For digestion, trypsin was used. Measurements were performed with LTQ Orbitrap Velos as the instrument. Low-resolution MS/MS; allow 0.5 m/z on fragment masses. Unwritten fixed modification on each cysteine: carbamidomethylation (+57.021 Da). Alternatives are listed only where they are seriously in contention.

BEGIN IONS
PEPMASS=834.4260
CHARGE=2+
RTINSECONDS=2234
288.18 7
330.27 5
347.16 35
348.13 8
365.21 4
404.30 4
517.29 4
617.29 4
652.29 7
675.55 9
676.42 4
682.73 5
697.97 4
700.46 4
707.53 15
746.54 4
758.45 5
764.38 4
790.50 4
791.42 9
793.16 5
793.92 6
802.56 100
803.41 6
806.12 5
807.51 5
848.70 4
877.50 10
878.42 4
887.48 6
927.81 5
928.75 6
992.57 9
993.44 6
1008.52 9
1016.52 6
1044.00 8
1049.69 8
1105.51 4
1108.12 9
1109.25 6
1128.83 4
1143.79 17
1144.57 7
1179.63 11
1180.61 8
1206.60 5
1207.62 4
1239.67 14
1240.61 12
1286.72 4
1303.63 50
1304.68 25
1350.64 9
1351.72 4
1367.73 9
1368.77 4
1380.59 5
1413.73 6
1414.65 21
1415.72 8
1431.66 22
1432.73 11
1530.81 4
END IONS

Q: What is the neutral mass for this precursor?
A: Subtract 1.00728 from the m/z and multiply the result by 2: 1666.837 Da.

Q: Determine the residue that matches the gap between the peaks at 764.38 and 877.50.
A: The separation is 113.12, consistent with leucine or isoleucine (L/I) at residue mass 113.08.

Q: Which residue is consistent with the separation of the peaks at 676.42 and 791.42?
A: A gap of 115.00 fits aspartate (D), residue mass 115.03.

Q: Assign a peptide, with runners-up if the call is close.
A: HVQPTLDLM[Oxidation]EAELR (high, 99%)

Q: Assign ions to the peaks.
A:
1303.63: y_11
347.16: b_3-H2O
1304.68: y_11 M+1
1431.66: y_12
1414.65: y_12-NH3
707.53: y_12-H2O(2+)
1432.73: y_12 M+1
877.50: y_7
791.42: b_7
992.57: y_8
1415.72: y_12-NH3 M+1
1180.61: b_10
288.18: y_2
652.29: y_11(2+)
1413.73: y_12-H2O
887.48: b_8-NH3
993.44: y_8 M+1
1380.59: b_12
1206.60: y_10
617.29: y_5
764.38: y_6
878.42: y_7 M+1
1286.72: y_11-NH3
1105.51: y_9
365.21: b_3
1207.62: y_10 M+1
676.42: b_6
1530.81: y_13